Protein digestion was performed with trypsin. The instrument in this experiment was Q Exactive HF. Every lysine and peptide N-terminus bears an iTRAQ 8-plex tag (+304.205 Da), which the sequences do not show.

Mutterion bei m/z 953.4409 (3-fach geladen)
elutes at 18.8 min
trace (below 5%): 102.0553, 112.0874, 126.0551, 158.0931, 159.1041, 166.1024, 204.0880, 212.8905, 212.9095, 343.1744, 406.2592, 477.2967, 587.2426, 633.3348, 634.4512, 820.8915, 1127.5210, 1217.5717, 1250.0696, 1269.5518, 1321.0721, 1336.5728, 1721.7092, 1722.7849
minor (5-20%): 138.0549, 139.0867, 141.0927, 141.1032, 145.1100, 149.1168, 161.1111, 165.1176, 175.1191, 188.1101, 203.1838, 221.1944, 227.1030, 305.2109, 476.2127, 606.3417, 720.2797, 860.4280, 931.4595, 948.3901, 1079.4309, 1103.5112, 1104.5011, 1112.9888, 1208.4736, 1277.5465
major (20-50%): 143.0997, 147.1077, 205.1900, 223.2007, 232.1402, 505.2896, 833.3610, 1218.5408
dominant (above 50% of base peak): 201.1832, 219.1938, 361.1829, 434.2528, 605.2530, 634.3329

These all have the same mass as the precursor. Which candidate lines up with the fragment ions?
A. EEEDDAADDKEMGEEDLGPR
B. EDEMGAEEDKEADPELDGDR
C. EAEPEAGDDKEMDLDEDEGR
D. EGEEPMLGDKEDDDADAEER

Candidate C, EAEPEAGDDKEMDLDEDEGR. In terms of matched b and y ions, the counts are 2 for A, 2 for B, 20 for C and 2 for D.

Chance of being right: 0.99
Marked peaks:
imm(E)	102.0553
imm(R-NH3)	112.0874
y1-NH3	158.0931
y1	175.1191
int(EP)	227.1030
y2	232.1402
intact tag	305.2109
y3-H2O	343.1744
y3	361.1829
a1	406.2592
b1	434.2528
y4	476.2127
a2	477.2967
b2	505.2896
y5-H2O	587.2426
y5	605.2530
a3	606.3417
b3	634.3329
y6	720.2797
y11++	820.8915
y7	833.3610
b5	860.4280
b6	931.4595
y8	948.3901
y9	1079.4309
b8	1103.5112
y17++	1112.9888
b15++	1127.5210
y10	1208.4736
b9	1218.5408